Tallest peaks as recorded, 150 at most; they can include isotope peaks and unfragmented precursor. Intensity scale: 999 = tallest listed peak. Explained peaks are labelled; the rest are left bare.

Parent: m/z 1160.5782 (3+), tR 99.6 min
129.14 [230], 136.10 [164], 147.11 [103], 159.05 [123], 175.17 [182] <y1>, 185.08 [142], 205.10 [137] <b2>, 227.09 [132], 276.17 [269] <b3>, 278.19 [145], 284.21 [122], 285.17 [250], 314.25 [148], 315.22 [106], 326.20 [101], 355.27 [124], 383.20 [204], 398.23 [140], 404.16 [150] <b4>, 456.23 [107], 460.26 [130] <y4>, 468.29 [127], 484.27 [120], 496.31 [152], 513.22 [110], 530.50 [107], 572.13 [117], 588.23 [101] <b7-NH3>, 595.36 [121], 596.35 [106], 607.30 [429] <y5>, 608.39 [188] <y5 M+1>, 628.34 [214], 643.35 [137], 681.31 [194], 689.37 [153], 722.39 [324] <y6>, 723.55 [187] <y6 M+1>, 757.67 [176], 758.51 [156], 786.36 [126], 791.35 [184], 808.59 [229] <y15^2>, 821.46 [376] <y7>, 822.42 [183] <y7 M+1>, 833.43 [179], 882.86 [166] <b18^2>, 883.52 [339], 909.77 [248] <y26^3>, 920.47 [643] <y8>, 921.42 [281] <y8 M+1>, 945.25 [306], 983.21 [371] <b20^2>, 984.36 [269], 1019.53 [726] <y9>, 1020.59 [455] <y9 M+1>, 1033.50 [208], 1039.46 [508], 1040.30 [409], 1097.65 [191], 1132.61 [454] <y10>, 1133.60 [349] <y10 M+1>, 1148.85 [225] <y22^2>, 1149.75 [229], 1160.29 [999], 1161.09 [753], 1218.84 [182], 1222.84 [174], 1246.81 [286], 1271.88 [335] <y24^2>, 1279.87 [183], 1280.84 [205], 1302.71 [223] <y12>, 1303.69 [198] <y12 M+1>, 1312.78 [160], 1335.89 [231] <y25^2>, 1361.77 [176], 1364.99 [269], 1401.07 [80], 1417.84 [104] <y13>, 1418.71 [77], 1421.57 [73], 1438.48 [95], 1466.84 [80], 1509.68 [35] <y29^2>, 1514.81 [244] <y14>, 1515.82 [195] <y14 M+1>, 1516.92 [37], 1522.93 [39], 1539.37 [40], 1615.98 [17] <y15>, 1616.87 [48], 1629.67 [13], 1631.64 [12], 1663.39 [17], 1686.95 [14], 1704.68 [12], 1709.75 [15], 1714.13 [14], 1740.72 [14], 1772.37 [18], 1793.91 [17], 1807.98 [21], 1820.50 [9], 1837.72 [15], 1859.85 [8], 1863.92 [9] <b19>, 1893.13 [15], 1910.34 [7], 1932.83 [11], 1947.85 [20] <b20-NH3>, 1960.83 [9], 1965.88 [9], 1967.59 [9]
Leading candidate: FGAQGSGFGQMDRPSGIAVTPDGLIVVVDFGNNR with an M+1 precursor, 0.55; FGAQGSGFGQ(+0.98)MDRPSGIAVTPDGLIVVVDFGNNR, 0.25
The 1 Da shift has two readings: isotope or deamidation.

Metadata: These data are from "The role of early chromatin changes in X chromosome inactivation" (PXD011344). This sample is of Mus musculus origin. Sample details: strain: TX1072 female embryonic stem cell line or derived clone; material: embryonic stem cell nuclear extract; extract: anti-FLAG immunoprecipitation, on-bead digest. The protease here was trypsin. MS instrument: Orbitrap Fusion | fragmentation: HCD. Expect fragment mass errors of up to 0.5 m/z.